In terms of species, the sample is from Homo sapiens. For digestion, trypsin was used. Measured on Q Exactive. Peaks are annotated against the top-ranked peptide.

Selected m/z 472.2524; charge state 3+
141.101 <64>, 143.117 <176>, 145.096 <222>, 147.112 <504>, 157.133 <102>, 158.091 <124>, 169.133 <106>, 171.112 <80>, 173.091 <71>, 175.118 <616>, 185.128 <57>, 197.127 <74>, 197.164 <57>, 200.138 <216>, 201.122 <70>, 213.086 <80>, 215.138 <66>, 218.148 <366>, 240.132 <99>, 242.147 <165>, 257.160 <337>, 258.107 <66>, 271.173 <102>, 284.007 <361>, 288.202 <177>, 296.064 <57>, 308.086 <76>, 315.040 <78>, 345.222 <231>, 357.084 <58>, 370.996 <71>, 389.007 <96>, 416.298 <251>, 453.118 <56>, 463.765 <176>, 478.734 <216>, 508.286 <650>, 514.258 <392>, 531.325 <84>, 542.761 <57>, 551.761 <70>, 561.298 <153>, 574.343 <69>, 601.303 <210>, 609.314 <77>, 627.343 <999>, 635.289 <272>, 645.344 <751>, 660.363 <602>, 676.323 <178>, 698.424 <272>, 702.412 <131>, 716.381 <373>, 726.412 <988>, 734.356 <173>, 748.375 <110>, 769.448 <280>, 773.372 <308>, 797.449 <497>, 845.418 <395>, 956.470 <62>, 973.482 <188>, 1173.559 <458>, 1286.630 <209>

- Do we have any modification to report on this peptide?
  Modifications to report: none.

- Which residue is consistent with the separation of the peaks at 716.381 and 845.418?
  It works out to 129.037, which fits glutamate (E) (residue mass 129.043).

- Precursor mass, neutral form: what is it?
  1413.735 Da; that is (m/z − 1.00728) times 3.

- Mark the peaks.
    175.118 y1
  345.222 y3
  508.286 y4
  645.344 y5
  716.381 y6
  845.418 y7
  973.482 y8
  551.761 y9++
  1173.559 y10
  1286.630 y11
  158.091 y1-NH3
  257.160 y2-NH3
  478.734 y8-NH3++
  542.761 y9-H2O++

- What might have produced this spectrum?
  KLAEQEAHYAVR, probability 0.99

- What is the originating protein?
  GTPase IMAP family member 4 (GIMAP4, Q9NUV9), residues 282 to 293.